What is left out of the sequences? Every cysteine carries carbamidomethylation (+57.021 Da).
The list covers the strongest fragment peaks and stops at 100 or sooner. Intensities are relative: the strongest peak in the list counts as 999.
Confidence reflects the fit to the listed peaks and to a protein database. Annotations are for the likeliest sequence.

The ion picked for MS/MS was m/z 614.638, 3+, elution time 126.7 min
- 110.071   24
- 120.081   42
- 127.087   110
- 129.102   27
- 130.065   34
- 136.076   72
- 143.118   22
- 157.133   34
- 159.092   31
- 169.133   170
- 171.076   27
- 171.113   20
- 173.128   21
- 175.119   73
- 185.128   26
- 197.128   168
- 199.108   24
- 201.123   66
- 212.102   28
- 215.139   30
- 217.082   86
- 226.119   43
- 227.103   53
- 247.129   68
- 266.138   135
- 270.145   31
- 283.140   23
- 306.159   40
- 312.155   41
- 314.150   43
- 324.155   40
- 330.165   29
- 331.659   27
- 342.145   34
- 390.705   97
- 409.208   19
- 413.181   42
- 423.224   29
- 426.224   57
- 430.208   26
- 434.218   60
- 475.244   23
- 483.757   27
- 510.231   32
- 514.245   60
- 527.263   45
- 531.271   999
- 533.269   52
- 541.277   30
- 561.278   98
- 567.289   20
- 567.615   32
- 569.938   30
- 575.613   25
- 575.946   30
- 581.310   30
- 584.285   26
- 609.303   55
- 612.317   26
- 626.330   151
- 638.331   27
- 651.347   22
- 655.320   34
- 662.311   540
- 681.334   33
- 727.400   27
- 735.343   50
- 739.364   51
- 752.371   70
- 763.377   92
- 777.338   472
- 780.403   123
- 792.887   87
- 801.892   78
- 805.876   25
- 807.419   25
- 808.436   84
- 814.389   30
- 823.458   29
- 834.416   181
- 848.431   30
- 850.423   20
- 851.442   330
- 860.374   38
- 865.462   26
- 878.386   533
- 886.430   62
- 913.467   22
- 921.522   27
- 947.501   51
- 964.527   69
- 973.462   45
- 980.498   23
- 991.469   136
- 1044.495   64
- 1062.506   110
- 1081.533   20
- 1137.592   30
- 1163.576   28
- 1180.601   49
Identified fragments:
* 175.12 = y1 +R
* 306.16 = y2 +M
* 434.22 = y3 +Q
* 531.27 = y4 +P
* 266.14 = y4++
* 662.31 = y5 +M
* 331.66 = y5++
* 777.34 = y6 +D
* 878.39 = y7 +T
* 991.47 = y8 +L
* 1062.51 = y9 +A
* 197.13 = b2 +VP
* 423.22 = b4 +PE
* 609.30 = b5 +W
* 780.40 = b6 +K[Carbamyl]
* 390.71 = b6++
* 851.44 = b7 +A
* 426.22 = b7++
* 964.53 = b8 +L
* 1180.60 = b10 +TD
* 514.25 = y4-NH3
* 860.37 = y7-H2O
* 973.46 = y8-H2O
* 1044.50 = y9-H2O
* 814.39 = y13-H2O++
* 763.38 = b6-NH3
* 834.42 = b7-NH3
* 947.50 = b8-NH3
* 1163.58 = b10-NH3
* 169.13 = a2
* 581.31 = a5
* 157.13 = int. AL-CO
* 185.13 = int. AL
* 199.11 = int. PE-CO
* 215.14 = int. LT
* 217.08 = int. TD
* 226.12 = int. PQ
* 227.10 = int. PE
* 312.16 = int. LTD-H2O
* 324.16 = int. PPE
* 330.17 = int. LTD
* 413.18 = int. PEW
* 510.23 = int. PPEW
* 584.29 = int. PEWK[Carbamyl]
* 655.32 = int. PEWK[Carbamyl]A
* 681.33 = int. PPEWK[Carbamyl]
* 752.37 = int. PPEWK[Carbamyl]A
* 159.09 = imm W
Proposed peptides: {"VPPEWK[Carbamyl]ALTDMPQMR": "highly likely"}
Formula: C81H128N22O23S2 | Explained intensity: 73% | From protein: Fibrinogen alpha chain (FGA, P02671) | Location: 244-258 | Taxon: Homo sapiens | Neutral mass: 1840.892 Da | Order not fixed by the main ion series: V1-P2, P3-E4

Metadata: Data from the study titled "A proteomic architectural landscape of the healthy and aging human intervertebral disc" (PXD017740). Sampled organism(s): Homo sapiens. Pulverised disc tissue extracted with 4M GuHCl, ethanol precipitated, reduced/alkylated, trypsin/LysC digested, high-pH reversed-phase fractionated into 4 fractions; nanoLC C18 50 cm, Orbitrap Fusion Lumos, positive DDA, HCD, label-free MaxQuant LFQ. Sample details: material: intervertebral disc; extract: 4M guanidine hydrochloride extract, tryptic peptides; fraction: high pH reversed-phase fraction 2. Proteolysis: trypsin. The measurements used Orbitrap Fusion Lumos as the mass spectrometer and HCD for fragmentation.